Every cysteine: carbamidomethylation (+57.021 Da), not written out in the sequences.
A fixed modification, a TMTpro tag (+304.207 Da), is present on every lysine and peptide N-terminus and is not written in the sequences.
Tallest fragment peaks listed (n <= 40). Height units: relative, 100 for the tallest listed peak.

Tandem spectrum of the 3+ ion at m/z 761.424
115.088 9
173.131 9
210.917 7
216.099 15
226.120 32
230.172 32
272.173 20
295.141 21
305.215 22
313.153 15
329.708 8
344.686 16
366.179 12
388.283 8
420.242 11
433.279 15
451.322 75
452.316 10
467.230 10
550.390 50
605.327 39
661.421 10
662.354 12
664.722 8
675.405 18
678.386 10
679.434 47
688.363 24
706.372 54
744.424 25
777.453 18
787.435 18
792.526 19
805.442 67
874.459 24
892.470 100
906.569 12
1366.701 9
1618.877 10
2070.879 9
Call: DGQTVSPQSATNLEVK
Conf.: almost certain
Next best: none
Modified residues: only the fixed ones
Elemental formula: C85[13C]14H166N22[15N]4O34
Monoisotopic mass: 2281.2411 Da
Intensity explained: 71%
Cleavages seen: 10 of 15
Species: Mus musculus
Precursor neutral mass: 2281.250 Da
Residues the ladder does not order: G2-Q3, P7-T11
Labelled peaks: internal QS = 216.099 | internal PQ = 226.120 | internal SPQ-H2O = 295.141 | cleaved tag = 305.215 | internal SPQ = 313.153 | b1 = 420.242 | y1 = 451.322 | y2 = 550.390 | b3 = 605.327 | y3-H2O = 661.421 | y3 = 679.434 | b4-H2O = 688.363 | b4 = 706.372 | b5-H2O = 787.435 | y4 = 792.526 | b5 = 805.442 | b6-H2O = 874.459 | b6 = 892.470 | y5 = 906.569

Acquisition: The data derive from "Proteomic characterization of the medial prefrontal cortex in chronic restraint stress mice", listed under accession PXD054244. Material from Mus musculus was analysed. Sample conditions: material: medial prefrontal cortex. Proteins were cut into peptides with trypsin. Instrument: Orbitrap Fusion Lumos.